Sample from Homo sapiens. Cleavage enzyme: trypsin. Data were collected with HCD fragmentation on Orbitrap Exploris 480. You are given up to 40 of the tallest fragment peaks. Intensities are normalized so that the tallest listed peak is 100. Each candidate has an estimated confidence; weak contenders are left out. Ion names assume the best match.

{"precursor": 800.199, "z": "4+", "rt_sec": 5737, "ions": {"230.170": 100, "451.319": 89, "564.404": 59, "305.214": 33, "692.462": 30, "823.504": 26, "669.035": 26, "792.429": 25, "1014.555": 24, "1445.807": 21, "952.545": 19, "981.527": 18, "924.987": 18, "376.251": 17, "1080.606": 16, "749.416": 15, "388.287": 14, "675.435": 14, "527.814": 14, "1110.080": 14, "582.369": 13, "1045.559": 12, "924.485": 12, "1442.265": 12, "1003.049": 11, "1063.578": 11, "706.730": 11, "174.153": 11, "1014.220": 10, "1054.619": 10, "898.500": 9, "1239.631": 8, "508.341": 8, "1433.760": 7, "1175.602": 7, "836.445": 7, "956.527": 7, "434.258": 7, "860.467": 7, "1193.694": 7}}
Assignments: y1 451.319, y2 564.404, y3 692.462, y4 823.504, y5 952.545, y6 1080.606, y7 1193.694, b1 376.251, b4 1054.619, b4++ 527.814, b9++ 1003.049, b9+++ 669.035, b10+++ 706.730, b11+++ 749.416, b12+++ 792.429, y3-NH3 675.435, y6-NH3 1063.578, whole tag 305.214
Peptide: [TMTpro]-AMK[TMTpro]DEEK[TMTpro]MELQEMQLK[TMTpro], 0.50 / [TMTpro]-AMK[TMTpro]DEEK[TMTpro]MEIQEMQLK[TMTpro], 0.50
Mass alone cannot separate the I and L versions.
Neutral mass: 3196.767 Da